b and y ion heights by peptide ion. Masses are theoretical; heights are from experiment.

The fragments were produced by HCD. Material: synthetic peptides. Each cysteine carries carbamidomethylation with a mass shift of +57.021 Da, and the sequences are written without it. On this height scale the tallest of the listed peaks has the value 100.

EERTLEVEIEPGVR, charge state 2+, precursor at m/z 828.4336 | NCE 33
175.119/26.3 y1,
415.194/10.5 b3,
428.262/100.0 y4,
670.388/15.8 y6,
699.391/21.1 y12^2+,
758.368/10.5 b6,
763.912/52.6 y13^2+,
799.431/10.5 y7,
898.499/21.1 y8,
986.479/21.1 b8,
1027.542/10.5 y9,
1099.563/10.5 b9,
1140.626/10.5 y10,
1228.606/42.1 b10,
1241.674/10.5 y11

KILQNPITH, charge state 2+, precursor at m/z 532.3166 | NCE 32
156.077/100.0 y1,
242.186/10.0 b2,
257.124/68.0 y2,
299.190/1.0 b5^2+,
347.716/1.0 b6^2+,
355.270/6.0 b3,
370.208/3.0 y3,
411.727/1.0 y7^2+,
454.782/3.0 b8^2+,
467.261/50.0 y4,
468.269/8.0 y8^2+,
483.329/4.0 b4,
581.304/25.0 y5,
597.372/20.0 b5,
694.425/4.0 b6,
709.363/14.0 y6,
807.509/18.0 b7,
822.447/67.0 y7,
908.556/16.0 b8,
935.531/21.0 y8

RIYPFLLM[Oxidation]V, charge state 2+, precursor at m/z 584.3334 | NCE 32
118.086/3.0 y1,
265.122/44.0 y2,
265.658/4.0 b4^2+,
270.192/2.0 b2,
339.192/3.0 b5^2+,
378.206/9.0 y3,
395.734/8.0 b6^2+,
433.256/14.0 b3,
452.276/3.0 b7^2+,
530.309/2.0 b4,
677.377/44.0 b5,
735.411/2.0 y6,
790.461/100.0 b6,
903.545/70.0 b7,
1050.580/7.0 b8

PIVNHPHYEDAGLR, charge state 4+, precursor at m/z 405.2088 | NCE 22
173.116/7.0 y3^2+,
175.119/12.0 y1,
208.634/5.0 y4^2+,
211.144/10.0 b2,
266.148/1.0 y5^2+,
281.161/11.0 b5^2+,
288.203/16.0 y2,
320.168/4.0 b8^3+,
345.224/100.0 y3,
363.182/32.0 b9^3+,
398.217/33.0 b7^2+,
398.860/1.0 y10^3+,
401.524/87.0 b10^3+,
412.201/5.0 y7^2+,
416.262/34.0 y4,
424.255/4.0 b4,
425.204/12.0 b11^3+,
469.897/11.0 y12^3+,
479.748/10.0 b8^2+,
480.730/4.0 y8^2+,
507.592/17.0 y13^3+,
529.257/28.0 y9^2+,
531.289/43.0 y5,
544.270/11.0 b9^2+,
561.314/5.0 b5,
601.783/88.0 b10^2+,
637.302/6.0 b11^2+,
654.808/5.0 y11^2+,
660.331/5.0 y6,
665.812/3.0 b12^2+,
704.342/1.0 y12^2+,
795.426/3.0 b7,
823.394/3.0 y7

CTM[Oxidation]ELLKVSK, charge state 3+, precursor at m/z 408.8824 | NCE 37
147.113/69.0 y1,
231.158/5.0 y4^2+,
234.145/100.0 y2,
262.086/20.0 b2,
287.700/5.0 y5^2+,
333.213/66.0 y3,
344.242/6.0 y6^2+,
408.763/6.0 y7^2+,
409.121/18.0 b3,
461.308/45.0 y4,
482.281/6.0 y8^2+,
538.164/18.0 b4,
574.392/32.0 y5,
651.248/2.0 b5,
687.476/16.0 y6,
816.519/9.0 y7

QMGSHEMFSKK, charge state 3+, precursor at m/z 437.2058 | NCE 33
147.113/89.0 y1,
255.158/4.0 y4^2+,
260.106/2.0 b2,
275.208/20.0 y2,
362.240/33.0 y3,
453.729/51.0 y7^2+,
497.245/15.0 y8^2+,
509.308/39.0 y4,
525.755/100.0 y9^2+,
541.219/2.0 b5,
582.252/12.0 b10^2+,
591.276/18.0 y10^2+,
640.349/44.0 y5,
769.391/38.0 y6,
906.450/6.0 y7,
1050.504/2.0 y9

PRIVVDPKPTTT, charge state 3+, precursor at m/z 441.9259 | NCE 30
120.066/46.0 y1,
184.126/1.0 b3^2+,
221.113/5.0 y2,
233.660/11.0 b4^2+,
254.161/10.0 b2,
283.195/2.0 b5^2+,
322.684/11.0 y6^2+,
340.708/18.0 b6^2+,
367.245/10.0 b3,
419.214/19.0 y4,
453.282/1.0 b8^2+,
466.314/46.0 b4,
501.808/2.0 b9^2+,
547.309/5.0 y5,
552.332/3.0 b10^2+,
565.382/16.0 b5,
602.856/2.0 b11^2+,
644.361/22.0 y6,
680.409/100.0 b6,
759.388/1.0 y7,
777.462/3.0 b7,
905.557/6.0 b8

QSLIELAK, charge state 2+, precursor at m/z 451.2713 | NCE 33
147.113/39.0 y1,
216.098/6.0 b2,
218.150/42.0 y2,
287.184/3.0 y5^2+,
329.182/3.0 b3,
331.234/35.0 y3,
343.726/2.0 y6^2+,
442.266/100.0 b4,
460.277/68.0 y4,
573.361/56.0 y5,
686.445/21.0 y6,
755.430/2.0 b7,
773.477/14.0 y7

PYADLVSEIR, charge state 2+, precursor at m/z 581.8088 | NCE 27
175.119/4.0 y1,
261.123/45.0 b2,
288.203/15.0 y2,
332.160/20.0 b3,
417.246/3.0 y3,
447.187/21.0 b4,
504.278/25.0 y4,
533.282/3.0 y9^2+,
560.271/13.0 b5,
603.346/31.0 y5,
659.340/8.0 b6,
716.430/21.0 y6,
831.457/36.0 y7,
875.415/3.0 b8,
902.494/100.0 y8,
1065.557/36.0 y9

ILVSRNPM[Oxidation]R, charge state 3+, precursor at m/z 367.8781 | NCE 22
227.175/10.0 b2,
388.695/10.0 y6^2+,
438.229/100.0 y7^2+,
494.771/54.0 y8^2+